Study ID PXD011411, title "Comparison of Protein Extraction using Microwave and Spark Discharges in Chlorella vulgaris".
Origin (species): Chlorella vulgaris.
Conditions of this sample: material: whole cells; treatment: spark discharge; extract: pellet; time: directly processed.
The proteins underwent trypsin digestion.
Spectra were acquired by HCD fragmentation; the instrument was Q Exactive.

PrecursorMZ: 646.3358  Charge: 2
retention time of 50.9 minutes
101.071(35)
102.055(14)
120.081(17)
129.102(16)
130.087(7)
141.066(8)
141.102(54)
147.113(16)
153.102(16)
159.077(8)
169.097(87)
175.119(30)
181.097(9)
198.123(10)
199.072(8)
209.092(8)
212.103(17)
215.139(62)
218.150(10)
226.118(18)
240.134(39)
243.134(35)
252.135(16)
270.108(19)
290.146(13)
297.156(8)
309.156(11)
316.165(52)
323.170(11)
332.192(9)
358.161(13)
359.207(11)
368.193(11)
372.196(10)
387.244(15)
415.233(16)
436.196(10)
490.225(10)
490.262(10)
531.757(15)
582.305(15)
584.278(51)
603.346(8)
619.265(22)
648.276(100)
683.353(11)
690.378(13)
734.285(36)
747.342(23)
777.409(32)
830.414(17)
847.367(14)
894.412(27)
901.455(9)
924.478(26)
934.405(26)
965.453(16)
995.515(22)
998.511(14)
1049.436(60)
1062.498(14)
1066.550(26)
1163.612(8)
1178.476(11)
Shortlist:
#1 [+57.0215]-APAAFSSLGTNAK [moderate]
Measured neutral mass: 1290.657 Da
Fragment assignments:
584.278	b6-H2O
240.134	int. PAA
101.071	a1
777.409	y8
924.478	y9
1066.550	y11
995.515	y10
226.118	b2
120.081	imm(F)
415.233	y4-H2O
129.102	y1-H2O
147.113	y1
582.305	y12++
690.378	y7
368.193	b4
218.150	y2
198.123	a2
490.262	y5
332.192	y3
1163.612	y12
603.346	y6
297.156	b3
130.087	y1-NH3